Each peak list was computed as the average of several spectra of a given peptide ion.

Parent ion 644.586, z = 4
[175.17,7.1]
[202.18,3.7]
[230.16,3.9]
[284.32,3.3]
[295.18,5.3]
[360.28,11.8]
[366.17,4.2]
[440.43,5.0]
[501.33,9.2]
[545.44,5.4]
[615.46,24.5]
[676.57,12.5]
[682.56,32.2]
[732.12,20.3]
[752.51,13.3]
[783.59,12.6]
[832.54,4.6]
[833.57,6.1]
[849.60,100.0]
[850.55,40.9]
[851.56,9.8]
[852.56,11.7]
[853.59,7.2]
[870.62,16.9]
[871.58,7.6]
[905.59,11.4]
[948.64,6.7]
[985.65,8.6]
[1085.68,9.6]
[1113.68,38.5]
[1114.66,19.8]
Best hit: RVVIVDTSNEIGGDGDVPHAAIGGAR
Probability: 0.90
Lower-ranked matches: none
Chemical formula: C108H179N35O38; Monoisotopic mass: 2574.3150 Da; Explained intensity: 82%
Explained peaks: [(175.17, "y1"), (284.32, "b5++"), (360.28, "y4"), (440.43, "a4"), (615.46, "y7"), (682.56, "b6"), (732.12, "y16++"), (752.51, "y8"), (783.59, "b7"), (832.54, "y9-NH3"), (849.60, "y9"), (850.55, "y9 iso1"), (852.56, "b8-H2O"), (870.62, "b8"), (871.58, "b8 iso1"), (948.64, "y10"), (1085.68, "a10"), (1113.68, "b10"), (1114.66, "b10 iso1")]

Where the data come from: Species of origin: Zea mays. Fragmentation was done with HCD. Expect fragment mass errors of up to 0.5 m/z.